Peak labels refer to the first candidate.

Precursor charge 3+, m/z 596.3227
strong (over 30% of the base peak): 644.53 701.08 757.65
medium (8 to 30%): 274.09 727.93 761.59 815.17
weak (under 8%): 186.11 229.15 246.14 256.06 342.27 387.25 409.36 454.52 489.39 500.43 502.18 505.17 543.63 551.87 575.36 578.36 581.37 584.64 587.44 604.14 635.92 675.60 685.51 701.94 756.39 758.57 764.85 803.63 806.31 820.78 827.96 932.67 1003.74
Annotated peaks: 489.39 y4; 1003.74 y9; 502.18 y9^2; 551.87 y10^2 +V; 644.53 y12^2 +NA; 701.08 y13^2 +I; 757.65 y14^2 +L; 815.17 y15^2 +D; 274.09 b2 +[Carbamidomethyl]-TD; 387.25 b3 +L; 685.51 b6 +INA; 578.36 y11-H2O^2
Shortlist:
  [Carbamidomethyl]-TDLINAVAEQADLTKK | fairly confident, 85%
  none of these | doubtful, 15%
Molecular formula: C76H131N21O28
Error: -0.5 ppm
Explained intensity: 80%
Bonds covered: 7 of 15
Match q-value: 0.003
Source protein: DNA-binding protein HU (hup, Q99U17)
Protein positions: 4-19
Taxon: Staphylococcus aureus
Precursor neutral mass: 1785.946 Da
Residues the ladder does not order: N5-A6, A8-D12, L13-K16

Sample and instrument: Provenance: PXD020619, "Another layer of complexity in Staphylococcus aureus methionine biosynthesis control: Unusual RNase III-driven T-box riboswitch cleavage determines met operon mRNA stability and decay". The sample was sourced from Staphylococcus aureus subsp. aureus str. Newman. Sample conditions: strain: Newman; material: cells; medium: chemically defined medium without methionine; treatment: methionine addition after methionine deprivation; dose: 10 mM methionine. Proteins were proteolysed with trypsin. Fragment m/z values are accurate only to about 0.5.